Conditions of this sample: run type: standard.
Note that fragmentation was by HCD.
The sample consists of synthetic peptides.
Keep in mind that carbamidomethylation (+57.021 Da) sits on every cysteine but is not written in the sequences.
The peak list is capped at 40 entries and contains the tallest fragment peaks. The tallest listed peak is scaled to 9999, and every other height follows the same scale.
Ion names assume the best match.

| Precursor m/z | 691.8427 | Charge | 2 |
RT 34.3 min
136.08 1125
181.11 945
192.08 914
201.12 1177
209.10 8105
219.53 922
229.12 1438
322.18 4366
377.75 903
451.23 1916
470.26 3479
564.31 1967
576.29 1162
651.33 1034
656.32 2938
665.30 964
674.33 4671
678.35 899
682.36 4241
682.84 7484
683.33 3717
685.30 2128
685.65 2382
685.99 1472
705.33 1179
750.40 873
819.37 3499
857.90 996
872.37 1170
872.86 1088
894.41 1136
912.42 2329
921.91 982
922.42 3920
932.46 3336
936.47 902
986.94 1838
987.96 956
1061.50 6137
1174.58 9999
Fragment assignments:
m/z 181.11: a2
m/z 209.10: b2
m/z 322.18: b3
m/z 451.23: b4
m/z 470.26: internal-LELN
m/z 564.31: b5
m/z 576.29: y5
m/z 656.32: y11++
m/z 678.35: b6
m/z 682.84: p-H2O++
m/z 683.33: p-NH3++
m/z 705.33: y6
m/z 819.37: y7
m/z 932.46: y8
m/z 1061.50: y9
m/z 1174.58: y10
First choice: AHLELNESAWGR
Probability correct: 99%
Elemental formula: C60H91N19O19
Intensity explained: 61%
Observed mass: 1381.671 Da